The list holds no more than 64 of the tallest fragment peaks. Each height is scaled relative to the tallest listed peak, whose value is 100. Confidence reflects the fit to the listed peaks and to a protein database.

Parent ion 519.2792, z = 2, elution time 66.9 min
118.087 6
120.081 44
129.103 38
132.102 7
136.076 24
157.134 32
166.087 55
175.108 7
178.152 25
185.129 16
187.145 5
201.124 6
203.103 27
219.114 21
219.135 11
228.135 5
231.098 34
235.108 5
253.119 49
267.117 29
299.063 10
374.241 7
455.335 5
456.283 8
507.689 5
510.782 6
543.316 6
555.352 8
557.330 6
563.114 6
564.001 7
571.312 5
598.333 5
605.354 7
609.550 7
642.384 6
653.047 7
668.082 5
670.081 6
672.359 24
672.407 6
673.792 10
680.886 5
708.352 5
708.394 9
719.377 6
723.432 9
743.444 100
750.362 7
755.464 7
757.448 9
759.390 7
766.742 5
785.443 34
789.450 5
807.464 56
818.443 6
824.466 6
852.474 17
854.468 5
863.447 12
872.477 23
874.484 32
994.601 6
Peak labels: 166.087 = y1+, 253.119 = y2+, 708.394 = y6+, 807.464 = y7+, 231.098 = b2+, 557.330 = b5+, 672.359 = b6+, 785.443 = b7+, 872.477 = b8+, 235.108 = y2-H2O+, 789.450 = y7-H2O+, 854.468 = b8-H2O+, 203.103 = a2+, 757.448 = a7+, 456.283 = int. EVKV, 120.081 = Imm-F
Match: TEVKVDISF
Estimated probability: 0.99
Alternatives: none
PTMs: none | Mass error: -0.2 ppm | Explained intensity: 40% | Cleavages seen: 6 of 8

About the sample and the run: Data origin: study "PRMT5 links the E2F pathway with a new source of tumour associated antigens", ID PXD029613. The sample material stems from Homo sapiens. Experimental condition: strain: HCT116; material: colon cancer cells. The samples were not digested with a protease. These spectra were measured on Orbitrap Fusion Lumos.